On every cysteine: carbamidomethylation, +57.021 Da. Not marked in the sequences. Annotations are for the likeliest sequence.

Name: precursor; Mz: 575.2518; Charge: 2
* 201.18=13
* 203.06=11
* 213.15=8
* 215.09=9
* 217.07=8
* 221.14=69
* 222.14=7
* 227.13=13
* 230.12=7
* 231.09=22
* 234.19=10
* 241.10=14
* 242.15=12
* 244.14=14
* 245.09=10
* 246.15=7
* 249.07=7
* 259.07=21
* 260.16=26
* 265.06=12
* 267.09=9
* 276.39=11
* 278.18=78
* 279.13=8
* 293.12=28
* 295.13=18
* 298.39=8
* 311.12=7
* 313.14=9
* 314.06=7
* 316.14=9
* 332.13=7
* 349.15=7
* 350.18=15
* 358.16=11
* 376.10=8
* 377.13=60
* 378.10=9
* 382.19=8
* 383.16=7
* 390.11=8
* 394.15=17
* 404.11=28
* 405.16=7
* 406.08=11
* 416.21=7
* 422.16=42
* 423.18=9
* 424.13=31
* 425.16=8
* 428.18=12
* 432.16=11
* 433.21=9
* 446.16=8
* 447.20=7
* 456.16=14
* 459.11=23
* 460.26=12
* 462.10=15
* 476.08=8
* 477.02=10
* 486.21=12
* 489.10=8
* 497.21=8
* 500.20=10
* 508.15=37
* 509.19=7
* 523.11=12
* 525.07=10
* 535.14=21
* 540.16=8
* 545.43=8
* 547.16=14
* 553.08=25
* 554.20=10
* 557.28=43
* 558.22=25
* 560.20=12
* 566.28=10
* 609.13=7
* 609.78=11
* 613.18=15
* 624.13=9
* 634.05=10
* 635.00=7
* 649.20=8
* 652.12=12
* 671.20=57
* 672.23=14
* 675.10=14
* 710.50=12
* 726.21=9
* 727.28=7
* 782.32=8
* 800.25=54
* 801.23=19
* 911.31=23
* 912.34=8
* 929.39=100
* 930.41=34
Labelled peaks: 203.06 is b2-18, 221.14 is b2, 278.18 is y2, 332.13 is b3-18, 350.18 is b3, 377.13 is y3, 378.10 is y3 isotope, 508.15 is y4, 509.19 is y4 isotope, 566.28 is p-18^2+, 624.13 is b5-18, 671.20 is y5, 672.23 is y5 isotope, 782.32 is y6-18, 800.25 is y6, 801.23 is y6 isotope, 911.31 is y7-18, 929.39 is y7, 930.41 is y7 isotope
Top candidate: GYEEYMVMK
Conf.: near certain, 99%
Modifications: none
Theoretical neutral mass: 1148.4882 Da
Precursor mass error: +0.7 ppm
Matched intensity: 38%
Bond coverage: 6 of 8
Source protein: 7-cyano-7-deazaguanine synthase (queC, O31675)
Species: Bacillus subtilis
Measured neutral mass: 1148.489 Da

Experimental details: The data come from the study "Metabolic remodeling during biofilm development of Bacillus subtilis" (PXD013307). Taxon: Bacillus subtilis subsp. subtilis NCIB 3610 = ATCC 6051 = DSM 10. The sample: strain: NCIB 3610; material: pellicle biofilm cells; time: 28 h. Digest: trypsin. Fragmentation technique: HCD. Fragment tolerance: 0.5 m/z.